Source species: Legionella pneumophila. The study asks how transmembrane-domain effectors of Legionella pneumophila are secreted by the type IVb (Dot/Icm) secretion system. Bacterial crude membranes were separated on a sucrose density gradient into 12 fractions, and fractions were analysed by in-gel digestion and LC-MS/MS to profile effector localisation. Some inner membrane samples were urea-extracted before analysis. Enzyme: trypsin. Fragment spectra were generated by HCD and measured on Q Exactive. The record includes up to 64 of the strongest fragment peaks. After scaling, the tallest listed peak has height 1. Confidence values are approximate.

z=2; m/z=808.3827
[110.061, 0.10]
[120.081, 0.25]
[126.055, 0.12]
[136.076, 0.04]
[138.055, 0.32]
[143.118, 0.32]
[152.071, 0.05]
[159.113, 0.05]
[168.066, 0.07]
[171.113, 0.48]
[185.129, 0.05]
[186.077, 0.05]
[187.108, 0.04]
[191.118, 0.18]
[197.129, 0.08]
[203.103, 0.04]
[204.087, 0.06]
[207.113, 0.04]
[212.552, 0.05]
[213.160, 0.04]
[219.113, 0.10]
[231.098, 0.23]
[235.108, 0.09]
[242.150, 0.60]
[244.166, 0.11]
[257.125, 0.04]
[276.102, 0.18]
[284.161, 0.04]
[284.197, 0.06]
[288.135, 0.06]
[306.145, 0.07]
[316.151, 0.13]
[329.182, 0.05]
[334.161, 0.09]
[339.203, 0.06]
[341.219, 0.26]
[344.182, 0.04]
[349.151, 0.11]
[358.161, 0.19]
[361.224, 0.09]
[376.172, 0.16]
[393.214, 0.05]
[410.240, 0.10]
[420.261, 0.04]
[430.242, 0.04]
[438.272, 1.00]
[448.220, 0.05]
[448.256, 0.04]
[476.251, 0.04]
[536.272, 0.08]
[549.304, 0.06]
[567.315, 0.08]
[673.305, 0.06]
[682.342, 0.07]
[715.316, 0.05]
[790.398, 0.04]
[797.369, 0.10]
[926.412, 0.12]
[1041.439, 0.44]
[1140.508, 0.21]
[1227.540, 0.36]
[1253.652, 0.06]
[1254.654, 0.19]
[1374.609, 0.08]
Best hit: GIAFSVDEDDEPPPK - almost certain
Molecular formula: C71H106N16O27
Calculated monoisotopic mass: 1614.7413 Da
Explained intensity: 62%
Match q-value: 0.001
Explained peaks: 244.166 -> y2 | 341.219 -> y3 | 438.272 -> y4 | 567.315 -> y5 | 682.342 -> y6 | 797.369 -> y7 | 926.412 -> y8 | 1041.439 -> y9 | 1140.508 -> y10 | 1227.540 -> y11 | 1374.609 -> y12 | 171.113 -> b2 | 242.150 -> b3 | 476.251 -> b5 | 420.261 -> y4-H2O | 549.304 -> y5-H2O | 143.118 -> a2 | 448.256 -> a5 | 159.113 -> internal SV-CO | 185.129 -> internal IA | 187.108 -> internal SV | 191.118 -> internal AF-CO | 207.113 -> internal FS-CO | 219.113 -> internal AF | 235.108 -> internal FS | 288.135 -> internal AFS-H2O | 306.145 -> internal AFS | 120.081 -> imm. F